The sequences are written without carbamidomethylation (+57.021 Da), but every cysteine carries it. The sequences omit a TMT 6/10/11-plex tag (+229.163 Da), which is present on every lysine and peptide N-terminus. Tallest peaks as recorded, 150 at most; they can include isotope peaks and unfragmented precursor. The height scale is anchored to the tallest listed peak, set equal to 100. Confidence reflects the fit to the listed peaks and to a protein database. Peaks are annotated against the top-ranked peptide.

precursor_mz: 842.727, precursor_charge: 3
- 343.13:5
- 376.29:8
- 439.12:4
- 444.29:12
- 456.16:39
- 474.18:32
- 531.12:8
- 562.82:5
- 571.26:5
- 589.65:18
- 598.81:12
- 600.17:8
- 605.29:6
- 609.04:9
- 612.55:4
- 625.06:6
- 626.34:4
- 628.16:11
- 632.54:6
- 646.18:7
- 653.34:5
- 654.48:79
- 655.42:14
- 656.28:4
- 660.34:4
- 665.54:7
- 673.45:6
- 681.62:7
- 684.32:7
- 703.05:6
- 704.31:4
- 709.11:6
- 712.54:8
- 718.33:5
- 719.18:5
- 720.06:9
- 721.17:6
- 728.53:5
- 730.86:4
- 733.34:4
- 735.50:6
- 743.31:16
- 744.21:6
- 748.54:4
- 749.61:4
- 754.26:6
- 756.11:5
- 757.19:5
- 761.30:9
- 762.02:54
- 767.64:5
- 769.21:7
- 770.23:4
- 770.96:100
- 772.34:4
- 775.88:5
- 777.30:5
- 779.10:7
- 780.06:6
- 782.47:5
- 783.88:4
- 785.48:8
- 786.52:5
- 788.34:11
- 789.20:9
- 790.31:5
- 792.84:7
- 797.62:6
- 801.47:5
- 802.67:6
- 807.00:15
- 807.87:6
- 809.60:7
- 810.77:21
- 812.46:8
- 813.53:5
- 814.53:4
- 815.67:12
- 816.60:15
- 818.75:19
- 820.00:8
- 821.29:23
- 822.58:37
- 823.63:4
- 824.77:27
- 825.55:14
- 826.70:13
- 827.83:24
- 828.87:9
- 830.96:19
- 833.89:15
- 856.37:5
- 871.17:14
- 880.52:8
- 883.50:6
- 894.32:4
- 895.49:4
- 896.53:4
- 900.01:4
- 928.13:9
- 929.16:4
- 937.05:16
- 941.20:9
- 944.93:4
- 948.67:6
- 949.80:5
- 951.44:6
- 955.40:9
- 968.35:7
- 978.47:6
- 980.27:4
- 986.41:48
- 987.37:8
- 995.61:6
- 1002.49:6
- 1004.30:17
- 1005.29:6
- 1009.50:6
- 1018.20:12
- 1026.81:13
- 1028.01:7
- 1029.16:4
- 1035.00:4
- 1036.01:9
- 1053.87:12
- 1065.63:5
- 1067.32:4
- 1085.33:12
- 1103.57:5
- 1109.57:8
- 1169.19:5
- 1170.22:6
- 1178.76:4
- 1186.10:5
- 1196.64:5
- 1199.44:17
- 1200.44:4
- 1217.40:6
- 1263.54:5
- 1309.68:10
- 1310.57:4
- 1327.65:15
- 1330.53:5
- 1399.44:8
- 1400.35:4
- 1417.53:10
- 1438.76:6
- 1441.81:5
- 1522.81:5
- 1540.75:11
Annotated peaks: none made
Suggested sequence: no peptide assigned
Neutral mass: 2525.159 Da

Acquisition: The material is from Homo sapiens. Recorded for this sample: run type: fraction series; strain: Jurkat; material: cells; health: T-cell acute lymphoblastic leukemia cell line; time: 4 hours; tmt channels: vehicle (DMSO) x3, ALV1 1 µM, ALV2 1 µM; fraction: 6. Peptides were generated by digestion with trypsin. Instrument = Orbitrap Fusion Lumos; fragmentation = CID. MS2 resolution: low (0.5 m/z tolerance).